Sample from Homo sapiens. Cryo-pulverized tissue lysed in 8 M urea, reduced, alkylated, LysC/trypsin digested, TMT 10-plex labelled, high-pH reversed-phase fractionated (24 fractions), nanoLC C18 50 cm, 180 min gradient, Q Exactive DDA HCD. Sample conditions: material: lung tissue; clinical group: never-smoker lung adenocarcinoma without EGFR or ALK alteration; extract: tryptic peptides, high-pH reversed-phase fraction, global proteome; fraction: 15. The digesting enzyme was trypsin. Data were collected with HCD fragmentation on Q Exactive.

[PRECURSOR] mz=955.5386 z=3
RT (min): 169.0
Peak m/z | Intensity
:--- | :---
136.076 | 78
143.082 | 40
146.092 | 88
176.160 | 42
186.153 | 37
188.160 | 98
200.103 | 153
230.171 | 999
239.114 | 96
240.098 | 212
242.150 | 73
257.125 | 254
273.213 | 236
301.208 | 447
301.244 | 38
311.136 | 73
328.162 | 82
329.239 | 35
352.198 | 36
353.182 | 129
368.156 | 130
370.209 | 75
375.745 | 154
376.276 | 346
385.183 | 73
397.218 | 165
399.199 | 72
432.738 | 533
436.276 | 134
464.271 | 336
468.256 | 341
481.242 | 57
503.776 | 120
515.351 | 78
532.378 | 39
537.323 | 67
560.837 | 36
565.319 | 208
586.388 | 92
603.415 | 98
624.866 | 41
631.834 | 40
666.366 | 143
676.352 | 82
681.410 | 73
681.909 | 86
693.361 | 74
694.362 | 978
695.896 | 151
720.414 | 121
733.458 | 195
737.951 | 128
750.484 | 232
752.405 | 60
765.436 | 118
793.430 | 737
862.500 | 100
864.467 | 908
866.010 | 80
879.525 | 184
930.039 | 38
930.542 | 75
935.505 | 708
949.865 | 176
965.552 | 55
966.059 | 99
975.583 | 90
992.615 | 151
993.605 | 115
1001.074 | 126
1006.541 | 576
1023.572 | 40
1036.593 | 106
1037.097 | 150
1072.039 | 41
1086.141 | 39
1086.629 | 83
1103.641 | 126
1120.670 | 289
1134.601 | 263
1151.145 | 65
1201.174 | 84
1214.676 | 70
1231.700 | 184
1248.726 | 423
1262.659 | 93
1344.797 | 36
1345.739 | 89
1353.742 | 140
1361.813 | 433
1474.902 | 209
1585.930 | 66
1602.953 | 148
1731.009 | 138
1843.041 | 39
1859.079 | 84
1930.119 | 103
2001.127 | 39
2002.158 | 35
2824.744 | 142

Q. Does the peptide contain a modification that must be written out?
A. Yes. To report: a TMT 6/10/11-plex tag on the N-terminus and a TMT 6/10/11-plex tag on K21.

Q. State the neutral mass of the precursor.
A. Using (m/z − 1.00728) × 3, the mass is 2863.594 Da.

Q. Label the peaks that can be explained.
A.
| m/z | ion |
|---|---|
| 376.276 | y1 +K(tmt) |
| 532.378 | y2 +R |
| 603.415 | y3 +A |
| 750.484 | y4 +F |
| 375.745 | y4(2+) |
| 879.525 | y5 +E |
| 992.615 | y6 +L |
| 1120.670 | y7 +Q |
| 560.837 | y7(2+) |
| 1248.726 | y8 +Q |
| 624.866 | y8(2+) |
| 1361.813 | y9 +L |
| 681.410 | y9(2+) |
| 1474.902 | y10 +L |
| 737.951 | y10(2+) |
| 1602.953 | y11 +Q |
| 1731.009 | y12 +Q |
| 866.010 | y12(2+) |
| 1859.079 | y13 +Q |
| 930.039 | y13(2+) |
| 1930.119 | y14 +A |
| 965.552 | y14(2+) |
| 1001.074 | y15(2+) +A |
| 1036.593 | y16(2+) +A |
| 1201.174 | y19(2+) +TEV |
| 301.208 | b1 +(tmt)-A |
| 464.271 | b2 +Y |
| 565.319 | b3 +T |
| 694.362 | b4 +E |
| 793.430 | b5 +V |
| 864.467 | b6 +A |
| 935.505 | b7 +A |
| 1006.541 | b8 +A |
| 1134.601 | b9 +Q |
| 1262.659 | b10 +Q |
| 515.351 | y2-NH3 |
| 586.388 | y3-NH3 |
| 733.458 | y4-NH3 |
| 862.500 | y5-NH3 |
| 975.583 | y6-NH3 |
| 1103.641 | y7-NH3 |
| 1231.700 | y8-NH3 |
| 1585.930 | y11-NH3 |
| 676.352 | b4-H2O |
| 273.213 | a1 |
| 436.276 | a2 |
| 537.323 | a3 |
| 666.366 | a4 |
| 765.436 | a5 |
| 949.865 | precursor-NH3(3+) |
| 143.082 | int(AA) |
| 200.103 | int(AQ) |
| 242.150 | int(QL) |
| 257.125 | int(QQ) |
| 328.162 | int(AQQ) |
| 370.209 | int(QQL) |
| 385.183 | int(QQQ) |
| 399.199 | int(AAQQ) |
| 136.076 | imm Y |
| 230.171 | whole tag |
| 681.909 | y9(2+) iso1 |
| 930.542 | y13(2+) iso1 |
| 966.059 | y14(2+) iso1 |
| 1037.097 | y16(2+) iso1 |

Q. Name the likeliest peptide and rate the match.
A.
* (tmt)-AYTEVAAAQQQLLQQLEFARK(tmt) (high)

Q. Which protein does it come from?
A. Envoplakin (EVPL, Q92817), residues 863 to 883.

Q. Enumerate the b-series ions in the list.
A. b1, b2, b3, b4, b5, b6, b7, b8, b9 and b10.